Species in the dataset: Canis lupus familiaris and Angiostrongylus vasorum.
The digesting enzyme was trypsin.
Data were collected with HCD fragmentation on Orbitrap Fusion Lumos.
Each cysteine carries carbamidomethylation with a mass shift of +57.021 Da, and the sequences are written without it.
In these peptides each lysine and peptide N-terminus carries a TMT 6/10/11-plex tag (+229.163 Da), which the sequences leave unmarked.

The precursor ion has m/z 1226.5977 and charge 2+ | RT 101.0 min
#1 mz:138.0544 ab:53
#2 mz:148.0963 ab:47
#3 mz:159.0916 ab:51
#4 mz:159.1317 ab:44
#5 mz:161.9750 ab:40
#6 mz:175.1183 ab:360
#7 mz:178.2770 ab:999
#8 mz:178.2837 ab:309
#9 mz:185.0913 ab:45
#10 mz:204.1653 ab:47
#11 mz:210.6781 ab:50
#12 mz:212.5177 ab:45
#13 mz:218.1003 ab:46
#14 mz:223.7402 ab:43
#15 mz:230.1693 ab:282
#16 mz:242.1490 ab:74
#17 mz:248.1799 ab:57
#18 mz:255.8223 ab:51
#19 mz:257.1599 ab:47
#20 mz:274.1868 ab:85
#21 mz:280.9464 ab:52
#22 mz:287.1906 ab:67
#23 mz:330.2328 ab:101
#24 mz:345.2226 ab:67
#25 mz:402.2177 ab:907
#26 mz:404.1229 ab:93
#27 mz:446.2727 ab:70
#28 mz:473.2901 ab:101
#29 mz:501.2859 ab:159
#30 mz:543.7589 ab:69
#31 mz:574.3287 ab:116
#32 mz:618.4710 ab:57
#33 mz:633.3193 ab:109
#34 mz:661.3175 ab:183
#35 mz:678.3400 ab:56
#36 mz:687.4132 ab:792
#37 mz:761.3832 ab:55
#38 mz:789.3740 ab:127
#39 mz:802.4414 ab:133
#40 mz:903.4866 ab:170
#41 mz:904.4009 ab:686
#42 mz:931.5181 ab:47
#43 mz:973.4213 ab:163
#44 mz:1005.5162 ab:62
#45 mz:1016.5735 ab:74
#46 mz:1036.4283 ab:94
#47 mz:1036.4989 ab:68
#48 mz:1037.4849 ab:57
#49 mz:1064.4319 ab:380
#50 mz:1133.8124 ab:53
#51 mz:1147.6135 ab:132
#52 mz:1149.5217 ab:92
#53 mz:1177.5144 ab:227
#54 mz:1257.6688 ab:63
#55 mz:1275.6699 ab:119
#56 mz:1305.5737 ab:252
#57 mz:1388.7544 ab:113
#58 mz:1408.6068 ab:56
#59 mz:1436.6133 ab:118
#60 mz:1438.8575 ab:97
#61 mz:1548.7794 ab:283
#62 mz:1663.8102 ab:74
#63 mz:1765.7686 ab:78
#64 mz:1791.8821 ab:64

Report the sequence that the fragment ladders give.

Neutral mass 2451.181 Da (precursor m/z 1226.5977, 2+).

The y-ion series, read from the C-terminus, with a start of 19.018 (water plus a proton):
y1 175.1183: +156.1005 = R
y2 274.1868: +99.0685 = V
y3 345.2226: +71.0358 = A
y4 446.2727: +101.0501 = T
y5 574.3287: +128.0560 = Q
y6 687.4132: +113.0845 = L/I
y7 802.4414: +115.0282 = D
y8 903.4866: +101.0452 = T
y9 1016.5735: +113.0869 = L/I
y10 1147.6135: +131.0400 = M
y11 1275.6699: +128.0564 = Q
y12 1388.7544: +113.0845 = L/I
y13 1548.7794: +160.0250 = C(+57.02)
y14 1663.8102: +115.0308 = D
y15 1791.8821: +128.0719 = Q
What is left from the last y ion to MH+: 660.31 = residues not identified by this step

The b ions, taken from the N-terminus, build up from a proton (1.007):
b1 287.1906: +286.1833 = G with the terminal +229.16
b2 402.2177: +115.0271 = D
b3 501.2859: +99.0682 = V
b4 661.3175: +160.0316 = C(+57.02)
b5 789.3740: +128.0565 = Q
b6 904.4009: +115.0269 = D
b7 1064.4319: +160.0310 = C(+57.02)
b8 1177.5144: +113.0825 = L/I
b9 1305.5737: +128.0593 = Q
b10 1436.6133: +131.0396 = M
b 1765.7686: +329.1553 = residues not identified by this step

The peptide that matches is GDVCQDCIQMITDIQTAVR, with a calculated mass of 2451.176 Da. Telling L from I takes more than these masses.

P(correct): 99%
Marked peaks: 175.1183 y_1, 230.1693 intact tag, 242.1490 internal IQ, 257.1599 y_2-NH3, 274.1868 y_2, 287.1906 b_1, 345.2226 y_3, 402.2177 b_2, 404.1229 internal CQD, 446.2727 y_4, 473.2901 a_3, 501.2859 b_3, 574.3287 y_5, 633.3193 a_4, 661.3175 b_4, 687.4132 y_6, 761.3832 a_5, 789.3740 b_5, 802.4414 y_7, 903.4866 y_8, 904.4009 b_6, 1016.5735 y_9, 1064.4319 b_7, 1147.6135 y_10, 1149.5217 a_8, 1177.5144 b_8, 1257.6688 y_11-H2O, 1275.6699 y_11, 1305.5737 b_9, 1388.7544 y_12, 1436.6133 b_10, 1548.7794 y_13, 1663.8102 y_14, 1765.7686 b_13, 1791.8821 y_15